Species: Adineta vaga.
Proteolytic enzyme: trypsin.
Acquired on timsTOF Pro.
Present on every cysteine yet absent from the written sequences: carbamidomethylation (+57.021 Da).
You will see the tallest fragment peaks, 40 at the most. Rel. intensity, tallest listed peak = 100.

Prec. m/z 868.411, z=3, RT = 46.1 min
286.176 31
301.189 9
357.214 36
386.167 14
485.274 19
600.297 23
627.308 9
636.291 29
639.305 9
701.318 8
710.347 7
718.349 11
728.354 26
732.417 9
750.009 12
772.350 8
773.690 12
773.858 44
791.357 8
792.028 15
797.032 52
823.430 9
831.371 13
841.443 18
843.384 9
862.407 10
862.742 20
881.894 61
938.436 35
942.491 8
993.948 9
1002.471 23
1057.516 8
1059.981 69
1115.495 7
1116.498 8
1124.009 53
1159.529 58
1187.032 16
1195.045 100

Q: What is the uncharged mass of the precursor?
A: It is 2602.211 Da, since (m/z − 1.00728) × 3 gives that value.

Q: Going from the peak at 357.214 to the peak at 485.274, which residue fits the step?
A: For a gap of 128.060, the match is glutamine (Q), with residue mass 128.059.

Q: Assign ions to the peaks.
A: 286.176: b3, 301.189: y3, 357.214: b4, 386.167: internal AAQD, 485.274: b5, 600.297: b6, 639.305: y11^2, 710.347: b7-18, 728.354: b7, 732.417: y6, 773.858: y14^2, 797.032: y22^3, 823.430: b8-18, 831.371: y15^2, 841.443: b8, 862.407: precursor-18^3, 862.742: precursor-17^3, 881.894: y16^2, 938.436: y17^2, 942.491: b9, 993.948: y18-17^2, 1002.471: y18^2, 1057.516: b10, 1059.981: y19^2, 1115.495: y20-17^2, 1124.009: y20^2, 1159.529: y21^2, 1195.045: y22^2

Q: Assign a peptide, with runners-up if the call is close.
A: TIAAQDQITDGPDDQGNMFQRPGK, probability 99%